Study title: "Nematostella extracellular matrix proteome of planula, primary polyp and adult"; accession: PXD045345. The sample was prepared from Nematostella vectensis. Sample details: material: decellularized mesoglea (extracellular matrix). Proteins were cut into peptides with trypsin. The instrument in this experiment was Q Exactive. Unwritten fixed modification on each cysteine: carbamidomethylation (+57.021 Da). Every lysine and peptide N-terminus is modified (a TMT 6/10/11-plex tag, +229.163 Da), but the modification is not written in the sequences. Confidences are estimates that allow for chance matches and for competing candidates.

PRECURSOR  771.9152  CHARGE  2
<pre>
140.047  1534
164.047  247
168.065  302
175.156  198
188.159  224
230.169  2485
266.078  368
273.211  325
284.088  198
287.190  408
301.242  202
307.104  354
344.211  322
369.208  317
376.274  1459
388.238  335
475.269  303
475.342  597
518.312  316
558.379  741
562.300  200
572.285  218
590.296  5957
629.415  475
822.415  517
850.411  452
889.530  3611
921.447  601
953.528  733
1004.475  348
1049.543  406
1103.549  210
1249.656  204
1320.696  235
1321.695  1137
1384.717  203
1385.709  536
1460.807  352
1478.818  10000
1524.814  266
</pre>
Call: GTSDPYAM(+15.99)VK
Chance of being right: 99%
Mods: oxidation on M8 | Molecular formula: C62[13C]8H113N13[15N]2O21S
Fragment annotation:
<pre>
140.047  1534 = ?
164.047  247 = ?
168.065  302 = ?
175.156  198 = ?
188.159  224 = ?
230.169  2485 = whole tag
266.078  368 = ?
273.211  325 = ?
284.088  198 = ?
287.190  408 = b1
301.242  202 = ?
307.104  354 = ?
344.211  322 = ?
369.208  317 = ?
376.274  1459 = y1
388.238  335 = b2
475.269  303 = b3
475.342  597 = y2
518.312  316 = ?
558.379  741 = y3-CH4SO
562.300  200 = a4
572.285  218 = b4-H2O
590.296  5957 = b4
629.415  475 = y4-CH4SO
822.415  517 = a6
850.411  452 = b6
889.530  3611 = y6-CH4SO
921.447  601 = b7
953.528  733 = y6
1004.475  348 = ?
1049.543  406 = ?
1103.549  210 = b9-CH4SO
1249.656  204 = ?
1320.696  235 = ?
1321.695  1137 = ?
1384.717  203 = ?
1385.709  536 = ?
1460.807  352 = ?
1478.818  10000 = ?
1524.814  266 = ?
</pre>